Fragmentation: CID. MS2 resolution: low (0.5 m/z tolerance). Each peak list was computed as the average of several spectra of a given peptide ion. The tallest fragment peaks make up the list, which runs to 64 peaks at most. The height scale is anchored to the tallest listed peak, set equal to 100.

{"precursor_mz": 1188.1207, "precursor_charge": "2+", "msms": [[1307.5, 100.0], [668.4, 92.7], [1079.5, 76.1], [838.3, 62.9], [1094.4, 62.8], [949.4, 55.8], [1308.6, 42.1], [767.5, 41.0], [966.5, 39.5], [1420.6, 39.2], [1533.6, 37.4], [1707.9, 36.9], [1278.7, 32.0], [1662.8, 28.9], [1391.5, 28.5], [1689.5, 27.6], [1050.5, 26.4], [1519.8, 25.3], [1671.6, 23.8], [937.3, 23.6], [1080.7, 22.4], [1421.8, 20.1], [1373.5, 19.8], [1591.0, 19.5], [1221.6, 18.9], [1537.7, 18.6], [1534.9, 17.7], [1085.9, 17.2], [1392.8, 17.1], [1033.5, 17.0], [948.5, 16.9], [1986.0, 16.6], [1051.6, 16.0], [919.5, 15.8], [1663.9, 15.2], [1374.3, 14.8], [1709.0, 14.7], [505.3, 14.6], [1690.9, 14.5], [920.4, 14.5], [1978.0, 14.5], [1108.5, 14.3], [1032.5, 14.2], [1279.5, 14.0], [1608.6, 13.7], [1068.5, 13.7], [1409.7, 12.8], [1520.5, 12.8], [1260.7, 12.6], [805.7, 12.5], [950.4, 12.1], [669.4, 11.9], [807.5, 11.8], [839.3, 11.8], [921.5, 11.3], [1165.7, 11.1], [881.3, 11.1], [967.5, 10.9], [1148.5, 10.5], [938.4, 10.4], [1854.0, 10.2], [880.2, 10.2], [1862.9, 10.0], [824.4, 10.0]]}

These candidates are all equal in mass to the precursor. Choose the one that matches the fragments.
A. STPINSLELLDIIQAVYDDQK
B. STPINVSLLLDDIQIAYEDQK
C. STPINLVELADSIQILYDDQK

A, namely STPINSLELLDIIQAVYDDQK. Matching b and y ions: 18 for A, 5 for B and 8 for C.

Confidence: firm, 99%
Identified fragments:
y_11	1307.5
y_5	668.4
y_9	1079.5
y_7	838.3
y_19++	1094.4
y_8-NH3	949.4
y_11 isotope	1308.6
y_6 or y_13++	767.5
y_8	966.5
y_12	1420.6
y_13	1533.6
b_16	1707.9
b_12-H2O	1278.7
y_14	1662.8
b_10-H2O	1050.5
b_14-H2O	1519.8
b_9-H2O	937.3
y_9 isotope	1080.7
b_14	1537.7
b_13-NH3	1392.8
b_18	1986.0
b_10-H2O isotope	1051.6
y_14 isotope	1663.9
b_16 isotope	1709.0
y_4	505.3
b_16-NH3	1690.9
b_12-H2O isotope	1279.5
b_10	1068.5
b_13	1409.7
y_8-NH3 isotope	950.4
y_5 isotope	669.4
y_7 isotope	839.3
b_11-H2O	1165.7
y_8 isotope	967.5
b_17-NH3	1854.0
y_16	1862.9
b_8-H2O	824.4